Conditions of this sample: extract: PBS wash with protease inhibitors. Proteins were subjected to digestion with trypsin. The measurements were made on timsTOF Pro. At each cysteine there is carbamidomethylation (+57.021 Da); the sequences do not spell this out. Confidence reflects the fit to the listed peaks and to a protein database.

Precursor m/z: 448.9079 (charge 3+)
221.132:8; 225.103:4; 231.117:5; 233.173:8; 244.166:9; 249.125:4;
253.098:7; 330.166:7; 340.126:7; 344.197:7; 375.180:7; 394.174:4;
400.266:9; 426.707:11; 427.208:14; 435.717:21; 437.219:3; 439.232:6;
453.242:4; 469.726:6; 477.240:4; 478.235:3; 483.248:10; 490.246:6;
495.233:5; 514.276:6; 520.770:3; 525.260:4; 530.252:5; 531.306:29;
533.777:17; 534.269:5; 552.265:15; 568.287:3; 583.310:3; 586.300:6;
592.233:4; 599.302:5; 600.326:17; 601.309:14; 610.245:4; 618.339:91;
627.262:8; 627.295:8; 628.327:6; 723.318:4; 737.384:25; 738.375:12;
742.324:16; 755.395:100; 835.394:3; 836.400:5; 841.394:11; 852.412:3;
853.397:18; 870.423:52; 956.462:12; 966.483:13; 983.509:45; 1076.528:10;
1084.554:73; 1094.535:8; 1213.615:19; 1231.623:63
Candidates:
1. IFTLDHSMRPK (secure)
Modified residues: none; Elemental formula: C60H97N17O16S; Error: -0.1 ppm; Bonds covered: 9 of 10; Neutral mass: 1343.702 Da
What each peak is:
244.17  y2
249.13  FT internal
330.17  TLD internal
340.13  DHS internal
344.20  b3-H2O
375.18  SMR internal
400.27  y3
426.71  y7-H2O^2+
435.72  y7^2+
483.25  y8-H2O^2+
514.28  y4-NH3
531.31  y4
533.78  y9-H2O^2+
534.27  y9-NH3^2+
600.33  y5-H2O
601.31  y5-NH3
618.34  y5
737.38  y6-H2O
738.38  y6-NH3
755.40  y6
852.41  y7-H2O
853.40  y7-NH3
870.42  y7
966.48  y8-NH3
983.51  y8
1084.55  y9
1213.62  y10-H2O
1231.62  y10